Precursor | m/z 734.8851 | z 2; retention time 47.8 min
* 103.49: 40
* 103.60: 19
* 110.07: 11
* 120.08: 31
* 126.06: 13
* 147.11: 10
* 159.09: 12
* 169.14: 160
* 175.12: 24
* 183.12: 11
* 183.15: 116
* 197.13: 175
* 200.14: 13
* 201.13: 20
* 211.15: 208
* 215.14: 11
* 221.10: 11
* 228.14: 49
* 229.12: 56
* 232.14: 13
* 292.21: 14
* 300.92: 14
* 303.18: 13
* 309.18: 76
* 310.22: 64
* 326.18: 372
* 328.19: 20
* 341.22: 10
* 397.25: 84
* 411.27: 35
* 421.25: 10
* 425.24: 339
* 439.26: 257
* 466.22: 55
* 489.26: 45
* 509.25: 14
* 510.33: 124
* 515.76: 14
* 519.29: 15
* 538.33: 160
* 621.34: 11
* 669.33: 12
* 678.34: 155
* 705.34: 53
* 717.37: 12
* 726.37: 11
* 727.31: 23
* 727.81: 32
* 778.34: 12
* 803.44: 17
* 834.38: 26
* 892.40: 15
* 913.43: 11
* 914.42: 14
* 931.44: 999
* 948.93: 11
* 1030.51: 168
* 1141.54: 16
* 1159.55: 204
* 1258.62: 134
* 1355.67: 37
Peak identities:
ion	m/z
y1 +R	175.12
y2 +G	232.14
y3 +A	303.18
y4 +W	489.26
y6 +SE	705.34
y7 +E	834.38
y8 +P	931.44
y8²⁺	466.22
y9 +V	1030.51
y9²⁺	515.76
y10 +E	1159.55
y11 +V	1258.62
y12 +P	1355.67
y12²⁺	678.34
b2 +IP	211.15
b3 +V	310.22
b4 +E	439.26
b5 +V	538.33
y8-H2O	913.43
y10-H2O	1141.54
y12-H2O²⁺	669.33
b3-H2O	292.21
b4-H2O	421.25
a2	183.15
a4	411.27
a5	510.33
prec-NH3²⁺	726.37
int(PV-CO)	169.14
int(PV)	197.13
int(VE-CO)	201.13
int(VE)	229.12
int(PVE)	326.18
int(VEV)	328.19
int(PVEV)	425.24
imm. W	159.09
Interpretation: IPVEVPESEWAGR
Confidence: almost certain, 99%
Elemental formula: C66H101N17O21; Calculated monoisotopic mass: 1467.7358 Da; Error: +13.5 ppm; Backbone bonds with an ion: 11 of 12; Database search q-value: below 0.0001; Residues the ladder does not order: S8-E9

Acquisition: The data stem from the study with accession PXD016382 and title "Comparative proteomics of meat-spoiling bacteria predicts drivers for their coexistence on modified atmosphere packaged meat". The sample: material: bacterial cells; medium: meat simulation medium; time: exponential growth phase. Peptides were produced with trypsin as the protease. Acquisition details: instrument Q Exactive HF-X, fragmentation HCD.